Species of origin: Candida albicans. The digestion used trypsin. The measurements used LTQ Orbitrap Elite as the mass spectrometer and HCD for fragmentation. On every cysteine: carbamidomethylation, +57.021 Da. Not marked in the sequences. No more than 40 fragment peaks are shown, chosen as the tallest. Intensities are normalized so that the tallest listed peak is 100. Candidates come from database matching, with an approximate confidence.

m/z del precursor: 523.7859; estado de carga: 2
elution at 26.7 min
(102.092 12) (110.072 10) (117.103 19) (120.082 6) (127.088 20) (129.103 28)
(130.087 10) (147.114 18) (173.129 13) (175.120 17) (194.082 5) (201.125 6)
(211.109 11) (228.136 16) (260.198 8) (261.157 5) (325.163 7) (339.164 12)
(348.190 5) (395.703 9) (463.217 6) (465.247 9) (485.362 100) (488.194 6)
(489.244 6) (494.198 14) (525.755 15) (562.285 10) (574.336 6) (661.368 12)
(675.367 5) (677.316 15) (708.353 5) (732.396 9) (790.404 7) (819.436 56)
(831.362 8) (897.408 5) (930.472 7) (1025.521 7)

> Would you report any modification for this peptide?
No, none to report.

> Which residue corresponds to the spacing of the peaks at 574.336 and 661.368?
The distance between the peaks is 87.032, which fits the residue mass of serine (S), 87.032.

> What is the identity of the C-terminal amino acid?
That is arginine (R).

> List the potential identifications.
VQSASAQLSR [99%]

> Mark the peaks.
  819.436 y8
  175.120 y1
  228.136 b2
  661.368 y6
  211.109 b2-NH3
  465.247 y9-H2O^2+
  930.472 y9-NH3
  574.336 y5

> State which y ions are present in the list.
y1, y5, y6 and y8.

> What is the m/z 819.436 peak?
The peak at m/z 819.436 is the ion y8, which here means the last 8 residues (SASAQLSR), charge 1+.